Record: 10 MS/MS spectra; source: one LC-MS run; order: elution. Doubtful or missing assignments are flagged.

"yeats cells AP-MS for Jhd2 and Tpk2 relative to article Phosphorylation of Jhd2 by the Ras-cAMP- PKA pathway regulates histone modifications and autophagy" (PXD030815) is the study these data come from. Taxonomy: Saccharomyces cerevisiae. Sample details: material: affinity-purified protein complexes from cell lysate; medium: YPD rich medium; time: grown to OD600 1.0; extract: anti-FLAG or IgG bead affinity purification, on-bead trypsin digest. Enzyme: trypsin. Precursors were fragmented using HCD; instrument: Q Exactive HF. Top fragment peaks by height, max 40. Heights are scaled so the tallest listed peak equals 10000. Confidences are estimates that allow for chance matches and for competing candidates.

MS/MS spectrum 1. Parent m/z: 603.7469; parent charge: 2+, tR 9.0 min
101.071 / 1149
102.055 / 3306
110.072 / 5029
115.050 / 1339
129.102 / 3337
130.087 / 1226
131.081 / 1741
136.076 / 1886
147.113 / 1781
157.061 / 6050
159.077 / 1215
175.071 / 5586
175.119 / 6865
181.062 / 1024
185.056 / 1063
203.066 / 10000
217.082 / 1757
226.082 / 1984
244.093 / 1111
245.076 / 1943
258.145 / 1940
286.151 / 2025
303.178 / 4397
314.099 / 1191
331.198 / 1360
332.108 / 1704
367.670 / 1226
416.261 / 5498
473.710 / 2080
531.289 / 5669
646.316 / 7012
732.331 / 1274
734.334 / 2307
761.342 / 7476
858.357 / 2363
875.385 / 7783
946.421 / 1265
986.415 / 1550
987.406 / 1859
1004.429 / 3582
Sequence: SDENDDDLQR
How sure: 99%
Theoretical neutral mass: 1205.4796 Da
From protein: Epsin-1 (ENT1, Q12518)
Measured neutral mass: 1205.479 Da
Identified fragments: 203.066: b2; 875.385: y7; 761.342: y6; 646.316: y5; 175.119: y1; 531.289: y4; 175.071: a2; 416.261: y3; 303.178: y2; 1004.429: y8; 102.055: immonium E; 858.357: y7-NH3; 286.151: y2-NH3; 226.082: internal EN-H2O; 245.076: internal DE; 987.406: y8-NH3; 217.082: internal DE-CO; 332.108: b3; 986.415: y8-H2O; 314.099: b3-H2O; 101.071: immonium Q; 244.093: internal EN; 185.056: b2-H2O

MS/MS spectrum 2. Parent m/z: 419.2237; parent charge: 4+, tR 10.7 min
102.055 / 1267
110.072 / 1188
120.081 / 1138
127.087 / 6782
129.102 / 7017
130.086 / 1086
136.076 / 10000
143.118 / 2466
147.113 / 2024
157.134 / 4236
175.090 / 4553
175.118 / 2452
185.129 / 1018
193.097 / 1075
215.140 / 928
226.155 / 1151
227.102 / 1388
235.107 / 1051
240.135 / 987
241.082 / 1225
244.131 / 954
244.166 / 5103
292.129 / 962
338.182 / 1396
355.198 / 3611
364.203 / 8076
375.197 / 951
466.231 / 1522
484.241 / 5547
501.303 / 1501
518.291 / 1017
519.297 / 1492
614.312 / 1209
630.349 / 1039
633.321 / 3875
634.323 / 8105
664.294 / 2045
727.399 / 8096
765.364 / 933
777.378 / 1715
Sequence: ALKDEGYAVPEKEPK
How sure: 99%
Theoretical neutral mass: 1672.8672 Da
From protein: rRNA-processing protein FYV7 (FYV7, Q12247)
Measured neutral mass: 1672.866 Da
Identified fragments: 136.076: immonium Y; 727.399: y6; 364.203: y6++; 129.102: y1-H2O; 484.241: internal PEKE; 244.166: y2; 157.134: a2; 355.198: y3-H2O; 147.113: y1; 777.378: b7; 501.303: y4; 227.102: internal PE; 102.055: immonium E; 614.312: b6; 226.155: y2-H2O; 130.086: y1-NH3; 235.107: internal YA; 630.349: y5; 185.129: b2; 292.129: internal GYA; 244.131: internal KD

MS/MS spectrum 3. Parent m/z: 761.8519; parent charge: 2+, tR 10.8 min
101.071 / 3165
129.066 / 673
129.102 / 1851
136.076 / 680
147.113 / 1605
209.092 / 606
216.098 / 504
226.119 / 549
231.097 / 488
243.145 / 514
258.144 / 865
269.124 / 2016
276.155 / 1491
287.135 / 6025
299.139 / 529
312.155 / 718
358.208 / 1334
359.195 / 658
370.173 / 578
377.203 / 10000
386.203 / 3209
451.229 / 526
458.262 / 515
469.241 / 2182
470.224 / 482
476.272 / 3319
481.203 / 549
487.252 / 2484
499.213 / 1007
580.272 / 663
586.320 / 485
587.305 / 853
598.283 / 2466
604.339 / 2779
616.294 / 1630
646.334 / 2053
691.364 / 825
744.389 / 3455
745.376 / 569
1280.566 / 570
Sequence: NKTDDETDPNFVK
How sure: 90%
Theoretical neutral mass: 1521.6947 Da
From protein: Probable tubulin--tyrosine ligase PBY1 (PBY1, P38254)
Measured neutral mass: 1521.689 Da
Identified fragments: 604.339: y5; 129.102: y1-H2O; 147.113: y1; 1280.566: y11; 226.119: b2-NH3; 243.145: b2

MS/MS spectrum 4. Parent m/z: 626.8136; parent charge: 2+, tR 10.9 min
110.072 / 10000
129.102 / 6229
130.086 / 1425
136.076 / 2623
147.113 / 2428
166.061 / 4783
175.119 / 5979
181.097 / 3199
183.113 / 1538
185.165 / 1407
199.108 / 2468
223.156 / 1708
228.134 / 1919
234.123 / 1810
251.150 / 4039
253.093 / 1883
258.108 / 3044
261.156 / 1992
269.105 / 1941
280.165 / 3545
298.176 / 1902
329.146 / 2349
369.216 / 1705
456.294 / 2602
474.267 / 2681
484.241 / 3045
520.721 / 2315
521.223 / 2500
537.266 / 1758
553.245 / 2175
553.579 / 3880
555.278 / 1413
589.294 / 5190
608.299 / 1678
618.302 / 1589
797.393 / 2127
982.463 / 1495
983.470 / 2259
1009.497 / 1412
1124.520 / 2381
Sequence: KDDDTDFLKR
How sure: 90%
Theoretical neutral mass: 1251.6095 Da
From protein: Clathrin light chain (CLC1, P17891)
Measured neutral mass: 1251.613 Da
Identified fragments: 175.119: y1; 1124.520: y9; 618.302: p-NH3++; 1009.497: y8

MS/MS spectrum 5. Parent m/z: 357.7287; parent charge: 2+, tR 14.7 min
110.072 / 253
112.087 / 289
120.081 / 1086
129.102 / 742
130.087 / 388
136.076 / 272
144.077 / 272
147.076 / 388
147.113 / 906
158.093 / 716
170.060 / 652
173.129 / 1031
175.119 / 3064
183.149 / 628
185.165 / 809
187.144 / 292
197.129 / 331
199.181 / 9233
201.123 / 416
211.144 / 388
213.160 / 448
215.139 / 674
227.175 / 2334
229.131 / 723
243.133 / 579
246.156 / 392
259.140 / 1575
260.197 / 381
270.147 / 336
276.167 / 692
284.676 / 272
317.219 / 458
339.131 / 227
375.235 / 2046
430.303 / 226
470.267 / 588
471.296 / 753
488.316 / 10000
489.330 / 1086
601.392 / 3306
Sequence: NILGIGK
How sure: 40%
Measured neutral mass: 713.443 Da
Identified fragments: 147.113: y1; 129.102: y1-H2O; 317.219: y3; 130.087: y1-NH3

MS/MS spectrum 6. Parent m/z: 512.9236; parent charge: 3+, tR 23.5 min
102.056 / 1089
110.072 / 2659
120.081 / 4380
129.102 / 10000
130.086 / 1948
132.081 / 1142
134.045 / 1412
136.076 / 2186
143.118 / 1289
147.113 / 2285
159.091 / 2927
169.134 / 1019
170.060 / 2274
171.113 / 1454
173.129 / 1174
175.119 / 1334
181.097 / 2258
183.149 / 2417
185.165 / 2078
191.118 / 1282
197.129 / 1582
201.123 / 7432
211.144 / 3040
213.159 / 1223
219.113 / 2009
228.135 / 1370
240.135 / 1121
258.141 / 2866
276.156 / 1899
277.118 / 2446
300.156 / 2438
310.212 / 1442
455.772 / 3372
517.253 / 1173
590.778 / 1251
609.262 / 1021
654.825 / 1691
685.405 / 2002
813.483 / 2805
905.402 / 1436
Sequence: DLKEEIDRFDEK
How sure: 90%
Theoretical neutral mass: 1535.7468 Da
From protein: Ran-specific GTPase-activating protein 30 (YRB30, P53107)
Measured neutral mass: 1535.749 Da
Identified fragments: 129.102: y1-H2O; 201.123: a2; 120.081: immonium F; 258.141: y2-H2O; 147.113: y1; 130.086: y1-NH3; 276.156: y2; 654.825: y10++; 590.778: y9++; 517.253: y8-H2O++; 102.056: immonium E

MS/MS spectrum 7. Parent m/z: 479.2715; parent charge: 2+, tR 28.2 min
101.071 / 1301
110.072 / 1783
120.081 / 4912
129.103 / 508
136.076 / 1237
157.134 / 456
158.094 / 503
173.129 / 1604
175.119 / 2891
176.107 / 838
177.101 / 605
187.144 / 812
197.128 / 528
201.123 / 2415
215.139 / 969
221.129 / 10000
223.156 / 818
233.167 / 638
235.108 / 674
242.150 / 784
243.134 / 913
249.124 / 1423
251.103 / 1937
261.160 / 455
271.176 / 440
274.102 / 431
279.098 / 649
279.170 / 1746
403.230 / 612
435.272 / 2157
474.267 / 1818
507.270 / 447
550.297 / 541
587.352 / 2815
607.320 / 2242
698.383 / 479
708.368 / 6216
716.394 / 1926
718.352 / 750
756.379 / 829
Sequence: GALELALDR
How sure: 99%
Theoretical neutral mass: 956.5291 Da
From protein: eIF-2-alpha kinase activator GCN1 (GCN1, P33892)
Measured neutral mass: 956.528 Da
Identified fragments: 175.119: y1; 587.352: y5; 716.394: y6; 474.267: y4; 101.071: a2; 242.150: b3; 403.230: y3; 158.094: y1-NH3; 698.383: y6-H2O

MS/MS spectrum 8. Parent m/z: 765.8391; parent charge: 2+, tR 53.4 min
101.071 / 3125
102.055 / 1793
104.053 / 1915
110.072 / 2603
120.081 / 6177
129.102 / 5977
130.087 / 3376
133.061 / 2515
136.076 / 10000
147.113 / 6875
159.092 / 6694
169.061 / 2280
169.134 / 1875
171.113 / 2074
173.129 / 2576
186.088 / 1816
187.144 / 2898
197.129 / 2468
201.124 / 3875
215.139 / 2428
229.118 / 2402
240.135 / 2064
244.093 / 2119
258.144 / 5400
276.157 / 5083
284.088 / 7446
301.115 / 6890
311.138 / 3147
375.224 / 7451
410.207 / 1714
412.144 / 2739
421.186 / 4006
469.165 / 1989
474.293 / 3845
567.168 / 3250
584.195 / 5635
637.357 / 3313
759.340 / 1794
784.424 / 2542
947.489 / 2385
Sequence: (-17.03)-QGDQGDYFYVVEK
How sure: 99%
Theoretical neutral mass: 1529.6674 Da
From protein: cAMP-dependent protein kinase regulatory subunit (BCY1, P07278)
Measured neutral mass: 1529.664 Da
Identified fragments: 136.076: immonium Y; 375.224: y3; 284.088: b3; 301.115: internal GDQ; 147.113: y1; 120.081: immonium F; 129.102: y1-H2O; 584.195: b6; 258.144: y2-H2O; 276.157: y2; 201.124: internal VE-CO; 474.293: y4; 130.087: y1-NH3; 637.357: y5; 567.168: b6-NH3; 311.138: internal YF; 101.071: immonium Q; 412.144: b4; 784.424: y6; 229.118: internal VE; 947.489: y7; 169.061: b2; 244.093: internal DQ; 469.165: b5; 186.088: internal QG; 102.055: immonium E; 410.207: internal FYV

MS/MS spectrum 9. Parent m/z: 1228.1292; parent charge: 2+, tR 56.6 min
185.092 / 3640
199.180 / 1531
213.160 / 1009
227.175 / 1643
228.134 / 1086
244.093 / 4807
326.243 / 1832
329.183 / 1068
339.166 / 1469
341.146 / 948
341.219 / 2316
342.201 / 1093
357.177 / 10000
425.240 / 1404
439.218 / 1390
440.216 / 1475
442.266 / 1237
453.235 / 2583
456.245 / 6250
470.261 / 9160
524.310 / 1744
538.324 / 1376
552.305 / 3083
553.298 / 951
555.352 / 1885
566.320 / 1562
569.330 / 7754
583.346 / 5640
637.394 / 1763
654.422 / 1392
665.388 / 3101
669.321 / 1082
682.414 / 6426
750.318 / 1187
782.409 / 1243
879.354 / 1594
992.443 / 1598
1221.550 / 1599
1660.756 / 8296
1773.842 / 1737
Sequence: LINELVIPENVTQLEEDETEK
How sure: 99%
Theoretical neutral mass: 2454.2377 Da
From protein: Nucleolar complex protein 4 (NOC4, Q06512)
Measured neutral mass: 2454.244 Da
Identified fragments: 357.177: internal INE; 470.261: b4; 1660.756: y14; 682.414: b6; 456.245: internal NELV; 583.346: b5; 244.093: internal NE; 665.388: b6-NH3; 453.235: b4-NH3; 341.219: b3; 555.352: a5; 326.243: internal LVI; 1773.842: y15; 227.175: b2; 1221.550: y10; 992.443: y8; 879.354: y7; 566.320: b5-NH3; 199.180: a2; 440.216: internal PENV; 339.166: internal INE-H2O; 654.422: a6; 442.266: a4; 750.318: y6; 342.201: internal ELV; 228.134: internal IN; 669.321: internal PENVTQ; 329.183: internal VTQ; 213.160: internal LV; 341.146: internal PEN

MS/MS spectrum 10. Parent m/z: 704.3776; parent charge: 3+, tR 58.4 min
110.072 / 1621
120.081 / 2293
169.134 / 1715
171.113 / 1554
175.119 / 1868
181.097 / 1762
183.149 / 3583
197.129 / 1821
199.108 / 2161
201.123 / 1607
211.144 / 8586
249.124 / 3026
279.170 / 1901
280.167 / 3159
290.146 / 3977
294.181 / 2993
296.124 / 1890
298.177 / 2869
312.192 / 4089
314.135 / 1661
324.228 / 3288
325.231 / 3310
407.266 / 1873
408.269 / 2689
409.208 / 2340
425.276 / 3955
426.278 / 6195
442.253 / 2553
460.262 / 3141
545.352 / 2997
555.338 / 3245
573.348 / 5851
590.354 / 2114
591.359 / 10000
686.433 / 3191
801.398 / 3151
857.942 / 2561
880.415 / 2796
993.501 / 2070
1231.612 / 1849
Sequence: VPTVIGEAITHINTLFDDR
How sure: 99%
Theoretical neutral mass: 2110.1059 Da
From protein: Trehalose synthase complex regulatory subunit TPS3 (TPS3, P38426)
Measured neutral mass: 2110.111 Da
Identified fragments: 290.146: y2; 280.167: b3-H2O; 801.398: y14++; 298.177: b3; 880.415: y7; 857.942: y15++; 120.081: immonium F; 993.501: y8; 175.119: y1; 1231.612: y10; 197.129: b2; 169.134: a2; 110.072: immonium H